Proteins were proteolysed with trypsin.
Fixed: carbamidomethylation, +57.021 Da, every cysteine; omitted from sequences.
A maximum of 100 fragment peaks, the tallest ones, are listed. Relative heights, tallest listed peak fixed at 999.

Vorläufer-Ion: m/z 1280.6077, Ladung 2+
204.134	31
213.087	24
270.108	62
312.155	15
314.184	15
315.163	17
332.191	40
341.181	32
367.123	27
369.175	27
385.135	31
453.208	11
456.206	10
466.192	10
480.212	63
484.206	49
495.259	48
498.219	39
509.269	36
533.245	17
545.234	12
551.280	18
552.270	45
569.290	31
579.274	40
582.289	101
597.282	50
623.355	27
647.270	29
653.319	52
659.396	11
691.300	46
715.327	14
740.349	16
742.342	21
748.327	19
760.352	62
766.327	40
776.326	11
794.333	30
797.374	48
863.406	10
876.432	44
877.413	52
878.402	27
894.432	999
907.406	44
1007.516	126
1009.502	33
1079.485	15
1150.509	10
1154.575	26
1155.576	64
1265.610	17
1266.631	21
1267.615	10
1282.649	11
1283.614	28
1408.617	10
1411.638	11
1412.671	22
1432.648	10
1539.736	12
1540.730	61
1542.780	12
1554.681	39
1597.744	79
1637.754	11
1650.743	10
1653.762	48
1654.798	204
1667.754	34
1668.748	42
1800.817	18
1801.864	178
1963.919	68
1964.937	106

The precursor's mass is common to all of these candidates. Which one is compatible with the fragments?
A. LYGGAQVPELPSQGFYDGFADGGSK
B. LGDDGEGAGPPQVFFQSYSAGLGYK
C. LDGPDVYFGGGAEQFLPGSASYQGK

Option C: LDGPDVYFGGGAEQFLPGSASYQGK.

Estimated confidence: 99%
Annotated peaks: y2 (204.134); PD internal (213.087); DGP internal (270.108); PDV internal (312.155); y3-H2O (314.184); y3-NH3 (315.163); y3 (332.191); GPDV internal (369.175); DGPD internal (385.135); b5-H2O (480.212); y4 (495.259); b5 (498.219); a6 (569.290); b6-H2O (579.274); y5 (582.289); b6 (597.282); y6 (653.319); y7 (740.349); b7-H2O (742.342); b7 (760.352); y8 (797.374); y9-H2O (876.432); y9-NH3 (877.413); y9 (894.432); b8 (907.406); y10 (1007.516); y11 (1154.575); y12-NH3 (1265.610); y12 (1282.649); y15 (1539.736); y17 (1653.762); y19 (1963.919); y19+i (1964.937)